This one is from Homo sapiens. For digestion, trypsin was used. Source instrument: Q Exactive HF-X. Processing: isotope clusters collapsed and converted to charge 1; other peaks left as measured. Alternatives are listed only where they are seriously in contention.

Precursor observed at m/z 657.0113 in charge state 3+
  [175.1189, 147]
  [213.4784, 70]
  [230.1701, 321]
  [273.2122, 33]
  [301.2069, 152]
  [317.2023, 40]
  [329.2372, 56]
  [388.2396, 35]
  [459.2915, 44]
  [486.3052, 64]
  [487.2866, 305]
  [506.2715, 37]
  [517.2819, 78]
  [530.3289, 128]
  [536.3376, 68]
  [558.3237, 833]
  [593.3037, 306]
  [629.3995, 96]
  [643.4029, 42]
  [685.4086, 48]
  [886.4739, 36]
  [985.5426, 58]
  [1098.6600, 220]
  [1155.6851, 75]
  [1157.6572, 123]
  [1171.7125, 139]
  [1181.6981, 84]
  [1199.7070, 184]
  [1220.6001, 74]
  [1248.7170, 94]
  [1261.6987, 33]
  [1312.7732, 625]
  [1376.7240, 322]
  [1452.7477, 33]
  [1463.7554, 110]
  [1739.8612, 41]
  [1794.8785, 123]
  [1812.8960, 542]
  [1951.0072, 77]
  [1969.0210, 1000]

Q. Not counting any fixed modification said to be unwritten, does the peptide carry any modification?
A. Yes, as follows: a TMT 6/10/11-plex tag on the N-terminus, carbamidomethylation on C5 and a TMT 6/10/11-plex tag on K6.

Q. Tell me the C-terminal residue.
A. R = arginine.

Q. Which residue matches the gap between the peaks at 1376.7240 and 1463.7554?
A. Delta = 87.0314; match: serine (S) (residue mass 87.0320).

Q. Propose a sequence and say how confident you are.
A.
#1 [+229.1629]-SAEVC[+57.0215]K[+229.1629]QDSPFSR (confident)

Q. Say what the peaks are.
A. 175.1189 y1; 230.1701 tag ion; 317.2023 b1; 388.2396 b2; 506.2715 y4; 517.2819 b3; 593.3037 y5; 1261.6987 b7; 1376.7240 b8; 1452.7477 y10; 1463.7554 b9; 1969.0210 parent